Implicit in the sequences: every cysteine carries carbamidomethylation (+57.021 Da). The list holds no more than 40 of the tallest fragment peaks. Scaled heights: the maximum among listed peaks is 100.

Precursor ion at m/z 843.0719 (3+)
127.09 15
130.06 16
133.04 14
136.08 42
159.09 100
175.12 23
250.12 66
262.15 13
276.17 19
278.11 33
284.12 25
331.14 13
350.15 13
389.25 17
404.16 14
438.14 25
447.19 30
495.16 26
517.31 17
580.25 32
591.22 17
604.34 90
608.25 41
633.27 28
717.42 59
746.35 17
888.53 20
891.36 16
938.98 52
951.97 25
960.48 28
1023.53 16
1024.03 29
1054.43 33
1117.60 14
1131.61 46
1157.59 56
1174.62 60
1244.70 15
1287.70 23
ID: NYCGLPGEYWLGNDK[+43.0058]ISQLTR
Certainty: almost certain, 99%
Calculated mass: 2526.1962 Da
Mass error: -0.9 ppm
Intensity explained: 83%
Bonds covered: 16 of 20
Species: Homo sapiens
Precursor neutral mass: 2526.194 Da
Peak labels: 133.04 = C(cam) immonium; 136.08 = Y immonium; 159.09 = W immonium; 175.12 = y1; 250.12 = a2; 276.17 = y2; 278.11 = b2; 284.12 = internal PGE; 331.14 = internal CGL; 350.15 = internal YW; 389.25 = y3; 438.14 = b3; 447.19 = internal PGEY; 495.16 = b4; 517.31 = y4; 580.25 = a5; 591.22 = b5-NH3; 604.34 = y5; 608.25 = b5; 633.27 = internal PGEYW; 717.42 = y6; 746.35 = internal PGEYWL; 888.53 = y7; 891.36 = b8; 951.97 = y16-NH3 2+; 960.48 = y16 2+; 1054.43 = b9; 1117.60 = y9; 1157.59 = y10-NH3; 1174.62 = y10; 1287.70 = y11

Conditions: Species of origin: Homo sapiens. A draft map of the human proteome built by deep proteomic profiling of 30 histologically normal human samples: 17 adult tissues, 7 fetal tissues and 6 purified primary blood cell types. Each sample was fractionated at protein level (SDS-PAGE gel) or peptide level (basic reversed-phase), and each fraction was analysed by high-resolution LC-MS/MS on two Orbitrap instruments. Experimental condition: clinical group: histologically normal; time: adult; material: lung; extract: SDS-PAGE gel protein fractionation; method: gel fractionation, LTQ Orbitrap Velos; fraction: 17. Digestion of the proteins employed trypsin. Ions fragmented via HCD.